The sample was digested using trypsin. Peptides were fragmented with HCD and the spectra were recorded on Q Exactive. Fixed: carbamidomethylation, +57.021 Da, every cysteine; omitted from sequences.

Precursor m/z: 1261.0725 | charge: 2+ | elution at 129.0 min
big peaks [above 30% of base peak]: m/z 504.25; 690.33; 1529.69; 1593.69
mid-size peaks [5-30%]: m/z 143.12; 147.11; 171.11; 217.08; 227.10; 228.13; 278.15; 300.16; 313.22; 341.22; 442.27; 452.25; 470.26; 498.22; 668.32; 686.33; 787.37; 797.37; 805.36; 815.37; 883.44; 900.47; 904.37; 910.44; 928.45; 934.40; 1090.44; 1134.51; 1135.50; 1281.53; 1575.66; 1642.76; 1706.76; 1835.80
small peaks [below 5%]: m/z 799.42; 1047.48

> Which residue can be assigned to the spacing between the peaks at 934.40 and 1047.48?
With a residue mass of 113.08, leucine or isoleucine (L/I) matches the gap of 113.08.

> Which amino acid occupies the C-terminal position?
It is lysine (K).

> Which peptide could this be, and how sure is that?
GLGLESEELPSQM[Oxidation]SIEDWPEMK
Conf.: secure
Next best: none found

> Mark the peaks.
a2 = 143.12, y1 = 147.11, b2 = 171.11, int. ES = 217.08, int. PE = 227.10, b3 = 228.13, y2 = 278.15, int. GLE = 300.16, a4 = 313.22, b4 = 341.22, a5 = 442.27, b5-H2O = 452.25, b5 = 470.26, y4 = 504.25, b7-H2O = 668.32, b7 = 686.33, y5 = 690.33, b8-H2O = 797.37, y6 = 805.36, b8 = 815.37, a9 = 900.47, b9-H2O = 910.44, b9 = 928.45, y7 = 934.40, y8 = 1047.48, y9 = 1134.51, y10 = 1281.53, y13-CH4SO = 1529.69, y13-H2O = 1575.66, y13 = 1593.69, y14 = 1706.76, y15 = 1835.80